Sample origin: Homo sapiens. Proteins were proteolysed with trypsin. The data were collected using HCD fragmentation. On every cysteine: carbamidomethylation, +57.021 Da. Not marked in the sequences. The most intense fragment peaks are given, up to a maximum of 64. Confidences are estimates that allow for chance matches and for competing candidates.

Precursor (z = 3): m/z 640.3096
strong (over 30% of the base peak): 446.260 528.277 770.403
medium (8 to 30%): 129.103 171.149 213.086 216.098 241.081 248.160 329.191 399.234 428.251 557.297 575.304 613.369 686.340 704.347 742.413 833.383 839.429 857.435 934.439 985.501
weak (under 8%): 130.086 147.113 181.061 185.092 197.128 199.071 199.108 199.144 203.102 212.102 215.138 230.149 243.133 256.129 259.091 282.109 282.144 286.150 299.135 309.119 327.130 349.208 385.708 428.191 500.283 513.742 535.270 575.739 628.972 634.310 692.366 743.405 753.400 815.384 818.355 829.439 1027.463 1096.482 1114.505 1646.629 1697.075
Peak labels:
- 147.113: y1 +K
- 248.160: y2 +T
- 349.208: y3 +T
- 446.260: y4 +P
- 575.304: y5 +Q[Deamidated]
- 704.347: y6 +E
- 833.383: y7 +E
- 934.439: y8 +T
- 286.150: b2 +RE
- 399.234: b3 +L
- 528.277: b4 +E
- 770.403: b6 +IE
- 385.708: b6^2
- 857.435: b7 +S
- 985.501: b8 +Q
- 129.103: y1-H2O
- 130.086: y1-NH3
- 230.149: y2-H2O
- 428.251: y4-H2O
- 557.297: y5-H2O
- 686.340: y6-H2O
- 815.384: y7-H2O
- 256.129: b4-NH3^2
- 839.429: b7-H2O
- 500.283: a4
- 742.413: a6
- 829.439: a7
- 634.310: prec-H2O^3
- 185.092: int. TT-H2O
- 199.108: int. PT
- 203.102: int. TT
- 215.138: int. EL-CO
- 216.098: int. SQ
- 241.081: int. EE-H2O
- 243.133: int. EL
- 259.091: int. EE
Matches:
- RELEIESQTEEQ[Deamidated]PTTK	almost certain, 99%
Chemical formula: C79H131N21O34; Calculated monoisotopic mass: 1917.9167 Da; Error: -5.1 ppm; Share of listed intensity explained: 80%; Bond coverage: 13 of 15; Protein: U3 small nucleolar RNA-associated protein 6 homolog (UTP6, Q9NYH9); Position in protein: 280-295; Species: Homo sapiens; Residues the ladder does not order: R1-E2, I5-E6